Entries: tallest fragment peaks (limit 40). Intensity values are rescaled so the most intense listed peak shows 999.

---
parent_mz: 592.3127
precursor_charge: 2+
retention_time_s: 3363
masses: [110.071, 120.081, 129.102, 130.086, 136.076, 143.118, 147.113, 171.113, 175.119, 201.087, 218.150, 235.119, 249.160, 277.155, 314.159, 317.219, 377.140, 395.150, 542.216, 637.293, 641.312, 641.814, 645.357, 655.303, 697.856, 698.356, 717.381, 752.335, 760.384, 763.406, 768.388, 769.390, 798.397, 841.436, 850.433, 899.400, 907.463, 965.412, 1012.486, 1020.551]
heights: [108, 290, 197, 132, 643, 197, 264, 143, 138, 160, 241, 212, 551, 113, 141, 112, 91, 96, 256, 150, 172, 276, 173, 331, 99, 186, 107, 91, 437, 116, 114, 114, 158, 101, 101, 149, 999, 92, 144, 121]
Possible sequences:
* YLGSFDNIVR [0.99]
Share of listed intensity explained: 37%
Bonds covered: 5 of 9
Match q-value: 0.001
Source protein: 3-ketodihydrosphingosine reductase (Kdsr, Q6GV12)
Protein positions: 307-316
Organism: Mus musculus
Precursor neutral mass: 1182.611 Da
Peptide ends: one end was not made by the enzyme
Annotation: [(175.119, "y1 +R"), (763.406, "y6"), (850.433, "y7 +S"), (907.463, "y8 +G"), (1020.551, "y9 +L"), (277.155, "b2 +YL"), (249.160, "a2"), (120.081, "Imm-F"), (136.076, "Imm-Y")]

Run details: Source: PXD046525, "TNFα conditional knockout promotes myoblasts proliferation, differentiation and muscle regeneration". The analysed material came from Mus musculus. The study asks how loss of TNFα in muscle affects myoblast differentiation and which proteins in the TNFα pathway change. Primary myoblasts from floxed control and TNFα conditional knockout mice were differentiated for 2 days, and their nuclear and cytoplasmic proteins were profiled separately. Experimental condition: material: primary myoblasts; genotype: floxed control (Tnf flox); time: 2 days differentiation; extract: cytoplasmic protein fraction. Digestion was done with trypsin. The measurements used Orbitrap Exploris 480 as the mass spectrometer and HCD for fragmentation.